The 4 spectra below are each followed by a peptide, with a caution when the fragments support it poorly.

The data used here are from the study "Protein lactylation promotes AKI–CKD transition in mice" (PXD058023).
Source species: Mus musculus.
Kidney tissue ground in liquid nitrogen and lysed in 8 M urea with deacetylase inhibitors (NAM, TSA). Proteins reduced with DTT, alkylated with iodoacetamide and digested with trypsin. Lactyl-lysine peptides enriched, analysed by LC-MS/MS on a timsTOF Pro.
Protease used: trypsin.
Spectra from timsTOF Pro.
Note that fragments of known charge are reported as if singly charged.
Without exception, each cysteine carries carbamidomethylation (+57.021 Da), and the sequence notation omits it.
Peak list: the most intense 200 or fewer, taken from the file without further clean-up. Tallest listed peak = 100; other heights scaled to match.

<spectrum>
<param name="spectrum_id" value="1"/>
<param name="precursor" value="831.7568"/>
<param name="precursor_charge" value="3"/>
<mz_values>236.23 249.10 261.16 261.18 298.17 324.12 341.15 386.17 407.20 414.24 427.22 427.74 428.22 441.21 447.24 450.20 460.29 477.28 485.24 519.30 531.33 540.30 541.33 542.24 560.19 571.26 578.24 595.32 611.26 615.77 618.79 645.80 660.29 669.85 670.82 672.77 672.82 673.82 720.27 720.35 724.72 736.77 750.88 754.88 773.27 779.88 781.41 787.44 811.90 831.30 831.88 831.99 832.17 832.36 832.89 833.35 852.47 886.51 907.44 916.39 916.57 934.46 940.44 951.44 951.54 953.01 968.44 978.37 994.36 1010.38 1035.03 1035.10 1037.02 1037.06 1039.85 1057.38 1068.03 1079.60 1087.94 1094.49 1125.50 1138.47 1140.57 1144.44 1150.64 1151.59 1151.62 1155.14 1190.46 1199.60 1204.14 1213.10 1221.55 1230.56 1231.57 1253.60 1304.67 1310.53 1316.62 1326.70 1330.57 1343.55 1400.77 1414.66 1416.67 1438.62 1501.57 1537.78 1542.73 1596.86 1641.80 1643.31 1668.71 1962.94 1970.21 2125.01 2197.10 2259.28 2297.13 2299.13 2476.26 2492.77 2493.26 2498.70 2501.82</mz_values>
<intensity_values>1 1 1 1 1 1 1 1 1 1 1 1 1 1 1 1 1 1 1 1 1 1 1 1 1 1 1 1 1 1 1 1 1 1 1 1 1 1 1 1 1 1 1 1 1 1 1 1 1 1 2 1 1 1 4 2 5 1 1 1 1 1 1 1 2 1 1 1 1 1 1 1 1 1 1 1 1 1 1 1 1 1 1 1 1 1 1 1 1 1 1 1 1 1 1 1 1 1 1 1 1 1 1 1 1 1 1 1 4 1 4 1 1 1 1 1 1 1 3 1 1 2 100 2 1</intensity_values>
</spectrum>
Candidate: PVTEYK[+86.0368]ECHLAQVPSHAVVSR
Posterior probability: 40%
Fragment annotation:
460.29 → y4
531.33 → y5
852.47 → y8
951.54 → y9
1079.60 → y10
540.30 → y10^2+
1150.64 → y11
1400.77 → y13
2297.13 → y19
427.22 → b4
1230.56 → b9
615.77 → b9^2+
1414.66 → b11
1542.73 → b12
1641.80 → b13
1962.94 → b16
1140.57 → y19-NH3^2+
2493.26 → precursor

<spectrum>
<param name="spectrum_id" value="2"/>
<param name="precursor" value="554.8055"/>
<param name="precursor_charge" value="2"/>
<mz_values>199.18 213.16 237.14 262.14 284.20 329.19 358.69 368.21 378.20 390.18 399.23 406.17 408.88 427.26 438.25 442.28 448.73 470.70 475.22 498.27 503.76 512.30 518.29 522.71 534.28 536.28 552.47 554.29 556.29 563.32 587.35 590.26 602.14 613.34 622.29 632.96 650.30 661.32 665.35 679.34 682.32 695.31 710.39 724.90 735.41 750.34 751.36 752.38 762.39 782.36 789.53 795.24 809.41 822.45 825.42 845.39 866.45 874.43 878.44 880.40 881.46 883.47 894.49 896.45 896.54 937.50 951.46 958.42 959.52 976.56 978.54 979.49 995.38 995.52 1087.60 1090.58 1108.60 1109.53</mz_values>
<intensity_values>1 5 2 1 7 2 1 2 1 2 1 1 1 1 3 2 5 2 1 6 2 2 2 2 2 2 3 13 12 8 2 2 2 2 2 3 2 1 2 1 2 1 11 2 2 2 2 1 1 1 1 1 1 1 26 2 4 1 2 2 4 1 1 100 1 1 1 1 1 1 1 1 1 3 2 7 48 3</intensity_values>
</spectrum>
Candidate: LVADFMAK[+86.0368]K
Posterior probability: 60%
Competing matches: LVADFMAKK[+86.0368] (confidence 25%)
The peaks do not settle the modification site.
Fragment annotation (best match):
563.32 → y4
710.39 → y5
825.42 → y6
896.45 → y7
448.73 → y7^2+
995.52 → y8
498.27 → y8^2+
213.16 → b2
284.20 → b3
878.44 → y7-H2O
1108.60 → precursor

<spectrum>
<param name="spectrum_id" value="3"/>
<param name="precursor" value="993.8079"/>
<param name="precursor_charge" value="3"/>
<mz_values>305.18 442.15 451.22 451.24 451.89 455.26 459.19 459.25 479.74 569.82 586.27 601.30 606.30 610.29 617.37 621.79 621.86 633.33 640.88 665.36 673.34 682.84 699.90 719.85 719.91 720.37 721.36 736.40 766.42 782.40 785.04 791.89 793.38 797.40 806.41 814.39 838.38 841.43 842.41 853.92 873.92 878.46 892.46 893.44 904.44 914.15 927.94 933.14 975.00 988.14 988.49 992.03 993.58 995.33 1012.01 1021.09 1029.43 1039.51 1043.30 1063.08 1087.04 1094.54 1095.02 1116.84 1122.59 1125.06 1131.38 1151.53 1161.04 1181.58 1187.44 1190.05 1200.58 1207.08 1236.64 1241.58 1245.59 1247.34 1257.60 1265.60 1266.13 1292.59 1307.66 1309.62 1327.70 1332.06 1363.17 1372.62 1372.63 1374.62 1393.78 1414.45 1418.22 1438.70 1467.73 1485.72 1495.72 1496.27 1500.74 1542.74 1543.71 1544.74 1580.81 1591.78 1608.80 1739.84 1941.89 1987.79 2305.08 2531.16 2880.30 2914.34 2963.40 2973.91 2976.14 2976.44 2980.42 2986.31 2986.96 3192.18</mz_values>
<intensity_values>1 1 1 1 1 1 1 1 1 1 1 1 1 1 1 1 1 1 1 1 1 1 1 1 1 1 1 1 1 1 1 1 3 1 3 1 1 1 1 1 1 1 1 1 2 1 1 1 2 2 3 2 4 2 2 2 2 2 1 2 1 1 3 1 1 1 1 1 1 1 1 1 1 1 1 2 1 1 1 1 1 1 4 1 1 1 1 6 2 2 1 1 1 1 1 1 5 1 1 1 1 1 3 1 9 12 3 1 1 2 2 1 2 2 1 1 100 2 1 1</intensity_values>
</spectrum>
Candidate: QVHPDTGISSK[+86.0368]AMGIMNSFVNDIFER
Posterior probability: 40%
Fragment annotation:
793.38 → y6
892.46 → y7
1039.51 → y8
1236.64 → b11
1307.66 → b12
1438.70 → b13
719.85 → b13^2+
1495.72 → b14
1608.80 → b15
1739.84 → b16
610.29 → b11-NH3^2+
1591.78 → b15-NH3
1580.81 → a15
988.14 → precursor-NH3^3+

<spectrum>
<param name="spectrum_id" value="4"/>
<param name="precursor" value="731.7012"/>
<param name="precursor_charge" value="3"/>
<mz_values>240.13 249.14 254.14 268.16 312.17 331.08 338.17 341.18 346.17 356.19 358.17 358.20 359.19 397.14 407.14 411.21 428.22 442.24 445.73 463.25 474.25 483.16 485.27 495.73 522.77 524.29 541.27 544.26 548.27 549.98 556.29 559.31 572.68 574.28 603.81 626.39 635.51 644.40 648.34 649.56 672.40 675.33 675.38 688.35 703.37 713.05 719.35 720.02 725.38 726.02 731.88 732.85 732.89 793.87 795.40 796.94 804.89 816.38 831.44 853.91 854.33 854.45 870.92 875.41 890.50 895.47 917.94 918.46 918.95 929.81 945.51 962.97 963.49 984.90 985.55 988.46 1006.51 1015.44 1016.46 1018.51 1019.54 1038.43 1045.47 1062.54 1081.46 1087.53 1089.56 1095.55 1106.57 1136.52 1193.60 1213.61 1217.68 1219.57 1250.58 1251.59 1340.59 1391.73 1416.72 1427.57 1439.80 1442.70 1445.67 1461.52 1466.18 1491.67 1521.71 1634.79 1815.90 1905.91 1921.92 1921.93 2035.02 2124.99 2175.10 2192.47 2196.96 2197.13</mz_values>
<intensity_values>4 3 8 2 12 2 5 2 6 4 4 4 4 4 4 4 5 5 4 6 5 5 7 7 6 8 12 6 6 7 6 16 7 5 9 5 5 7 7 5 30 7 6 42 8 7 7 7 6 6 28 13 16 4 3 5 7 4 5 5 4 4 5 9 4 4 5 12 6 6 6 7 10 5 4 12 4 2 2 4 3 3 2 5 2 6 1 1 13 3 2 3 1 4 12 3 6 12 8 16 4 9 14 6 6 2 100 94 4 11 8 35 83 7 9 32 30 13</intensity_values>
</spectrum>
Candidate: ASLSK[+72.0211]LGDVYVNDAFGTAHR
Posterior probability: 90%
Mass error: -2.0 ppm
Fragment annotation:
312.17 → y2
688.35 → y6
988.46 → y9
1087.53 → y10
1250.58 → y11
675.33 → y12^2+
1521.71 → y14
1634.79 → y15
917.94 → y16^2+
1921.93 → y17
2035.02 → y18
359.19 → b4
559.31 → b5
672.40 → b6
1106.57 → b10
341.18 → b4-H2O
463.25 → b9-H2O^2+
1089.56 → b10-NH3
644.40 → a6
726.02 → precursor-NH3^3+
1251.59 → y11 isotope